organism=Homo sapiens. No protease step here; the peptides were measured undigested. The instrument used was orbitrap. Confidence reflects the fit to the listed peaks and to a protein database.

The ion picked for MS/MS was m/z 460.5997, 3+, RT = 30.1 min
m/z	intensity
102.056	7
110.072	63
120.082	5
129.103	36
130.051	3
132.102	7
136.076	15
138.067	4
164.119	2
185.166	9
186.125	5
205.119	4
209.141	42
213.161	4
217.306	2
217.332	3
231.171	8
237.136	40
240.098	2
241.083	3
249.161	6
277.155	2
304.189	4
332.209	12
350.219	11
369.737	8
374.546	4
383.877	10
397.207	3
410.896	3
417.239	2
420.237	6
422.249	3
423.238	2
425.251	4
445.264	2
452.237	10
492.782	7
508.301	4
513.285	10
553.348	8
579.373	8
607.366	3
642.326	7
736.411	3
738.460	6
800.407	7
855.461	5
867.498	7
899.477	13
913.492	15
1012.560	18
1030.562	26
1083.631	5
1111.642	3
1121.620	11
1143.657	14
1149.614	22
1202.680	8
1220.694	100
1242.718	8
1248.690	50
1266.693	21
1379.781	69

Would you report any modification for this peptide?
No, nothing to report.

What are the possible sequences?
1. HVIYEGKKGHVL [99%]

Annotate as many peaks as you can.
imm E: 102.056
imm H: 110.072
y1+: 132.102
imm Y: 136.076
internal GK: 186.125
a2+: 209.141
y2-H2O+: 213.161
y2+: 231.171
b2+: 237.136
internal IY-CO: 249.161
internal IY: 277.155
b3-H2O+: 332.209
b3+: 350.219
y7++: 369.737
internal KGHV: 422.249
y4+: 425.251
b4+: 513.285
y5+: 553.348
b5+: 642.326
y7+: 738.460
y8+: 867.498
b9+: 1012.560
y9+: 1030.562
a10+: 1121.620
y10+: 1143.657
b10+: 1149.614
a11+: 1220.694
y11+: 1242.718
b11+: 1248.690
parent+: 1379.781

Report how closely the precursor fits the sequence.
The error is +3.7 ppm relative to the theoretical m/z of 460.5980.

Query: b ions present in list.
b2, b3, b4, b5, b9, b10 and b11.

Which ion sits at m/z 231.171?
m/z 231.171 is due to y2+, that is, the last 2 residues (VL), charge 1+.